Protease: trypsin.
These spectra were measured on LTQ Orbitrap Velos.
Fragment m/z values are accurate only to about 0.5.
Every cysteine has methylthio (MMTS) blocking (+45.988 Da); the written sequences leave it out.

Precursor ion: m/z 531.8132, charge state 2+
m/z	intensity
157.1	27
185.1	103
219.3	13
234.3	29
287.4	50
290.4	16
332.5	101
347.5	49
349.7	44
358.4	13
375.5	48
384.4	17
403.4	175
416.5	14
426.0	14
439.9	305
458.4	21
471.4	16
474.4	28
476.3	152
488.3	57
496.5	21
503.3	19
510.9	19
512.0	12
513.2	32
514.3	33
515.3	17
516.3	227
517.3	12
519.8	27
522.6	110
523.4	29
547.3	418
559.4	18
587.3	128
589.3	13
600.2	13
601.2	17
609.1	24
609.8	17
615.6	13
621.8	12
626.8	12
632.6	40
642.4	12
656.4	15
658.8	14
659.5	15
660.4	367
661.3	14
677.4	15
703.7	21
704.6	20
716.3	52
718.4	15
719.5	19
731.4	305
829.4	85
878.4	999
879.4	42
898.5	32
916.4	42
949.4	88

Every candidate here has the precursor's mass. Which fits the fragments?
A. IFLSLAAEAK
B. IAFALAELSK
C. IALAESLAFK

B, IAFALAELSK.

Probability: 99%
Assigned peaks: 234.3: y2 | 476.3: y4 | 547.3: y5 | 660.4: y6 | 731.4: y7 | 878.4: y8 | 439.9: y8²⁺ | 949.4: y9 | 185.1: b2 | 516.3: b5 | 587.3: b6 | 716.3: b7 | 829.4: b8 | 916.4: b9 | 898.5: b9-H2O | 157.1: a2 | 488.3: a5 | 522.6: precursor-H2O²⁺ | 517.3: b5 M+1 | 661.3: y6 M+1 | 879.4: y8 M+1